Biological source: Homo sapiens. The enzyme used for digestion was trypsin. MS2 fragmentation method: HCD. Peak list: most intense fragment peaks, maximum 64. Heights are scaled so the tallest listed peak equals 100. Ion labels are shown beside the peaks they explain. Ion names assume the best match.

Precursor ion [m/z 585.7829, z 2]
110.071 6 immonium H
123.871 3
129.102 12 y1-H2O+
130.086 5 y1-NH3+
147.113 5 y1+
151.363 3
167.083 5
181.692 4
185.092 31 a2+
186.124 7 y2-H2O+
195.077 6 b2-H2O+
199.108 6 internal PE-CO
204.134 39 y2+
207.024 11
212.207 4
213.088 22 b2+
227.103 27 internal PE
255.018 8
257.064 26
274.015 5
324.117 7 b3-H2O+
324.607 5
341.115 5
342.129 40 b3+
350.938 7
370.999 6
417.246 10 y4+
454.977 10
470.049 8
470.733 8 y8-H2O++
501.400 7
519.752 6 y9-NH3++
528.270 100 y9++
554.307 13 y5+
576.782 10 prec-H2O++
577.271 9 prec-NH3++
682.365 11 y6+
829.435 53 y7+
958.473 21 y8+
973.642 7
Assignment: DPEFQHNVGK (very high)
Modifications: none
Elemental formula: C51H75N15O17
Calculated monoisotopic mass: 1169.5465 Da
Error: +4.0 ppm
Share of listed intensity explained: 78%
Species: Homo sapiens